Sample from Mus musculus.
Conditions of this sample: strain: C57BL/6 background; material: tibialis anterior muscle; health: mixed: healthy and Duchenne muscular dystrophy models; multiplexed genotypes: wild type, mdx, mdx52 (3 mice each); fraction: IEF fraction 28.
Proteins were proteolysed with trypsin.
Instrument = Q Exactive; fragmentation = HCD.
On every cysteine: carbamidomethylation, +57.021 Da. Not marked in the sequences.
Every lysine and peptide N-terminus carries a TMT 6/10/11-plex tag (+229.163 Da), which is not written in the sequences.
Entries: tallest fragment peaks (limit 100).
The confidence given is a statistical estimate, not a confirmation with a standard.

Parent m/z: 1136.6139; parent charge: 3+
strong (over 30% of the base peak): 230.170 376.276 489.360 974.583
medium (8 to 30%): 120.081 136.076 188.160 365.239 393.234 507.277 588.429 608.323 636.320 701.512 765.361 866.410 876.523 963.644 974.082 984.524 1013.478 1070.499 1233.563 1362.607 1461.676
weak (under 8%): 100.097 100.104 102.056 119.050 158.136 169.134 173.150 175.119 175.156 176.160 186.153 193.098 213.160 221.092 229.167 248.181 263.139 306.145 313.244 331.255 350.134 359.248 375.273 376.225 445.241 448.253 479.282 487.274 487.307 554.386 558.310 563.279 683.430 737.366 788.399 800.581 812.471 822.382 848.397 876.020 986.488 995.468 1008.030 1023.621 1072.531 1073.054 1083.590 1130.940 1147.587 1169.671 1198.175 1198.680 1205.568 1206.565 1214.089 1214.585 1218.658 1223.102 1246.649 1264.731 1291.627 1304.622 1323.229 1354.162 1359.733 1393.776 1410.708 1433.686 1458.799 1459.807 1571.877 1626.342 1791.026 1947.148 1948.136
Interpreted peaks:
230.17: cleaved tag
376.28: y1+
489.36: y2+
974.58: y13++ M+1
765.36: b4+
974.08: y13++
636.32: b3+
136.08: Y immonium
588.43: y3+
866.41: b5+
963.64: y6+
701.51: y4+
393.23: b1+
1362.61: b9+
1070.50: b7+
365.24: a1+
608.32: a3+
507.28: b2+
1461.68: b10+
1013.48: b6+
120.08: F immonium
876.52: y11++ M+1
1233.56: b8+
1223.10: b17++
737.37: a4+
876.02: y11++
800.58: y5+
1008.03: b13++
1023.62: y14++
193.10: int(GY-CO)
1130.94: p-NH3+++
848.40: b5-H2O+
1354.16: b19++
683.43: int(PVKE)
479.28: a2+
554.39: int(PVK)
1433.69: a10+
812.47: int(PVKEE)
1393.78: y10+
1264.73: y9+
1304.62: b18++
1206.57: a8+ M+1
995.47: b6-H2O+
1410.71: b20++
1205.57: a8+
1214.59: b17-NH3++
359.25: y1-NH3+
263.14: int(YV)
213.16: int(VL)
350.13: int(GYE)
102.06: E immonium
487.31: int(KE)
221.09: int(GY)
1214.09: b17-H2O++
1947.15: y13+
1169.67: y16++
306.15: int(TFG)
1198.18: y17++
376.23: int(YVL)
Possible sequences:
#1 YNEETFGYEVPVKEEGDYVLVLK - confident
Precursor mass error: +1.2 ppm
Explained intensity: 84%
Protein match: Malectin (Mlec, Q6ZQI3)
Protein's organism: Mus musculus
Measured neutral mass: 3406.820 Da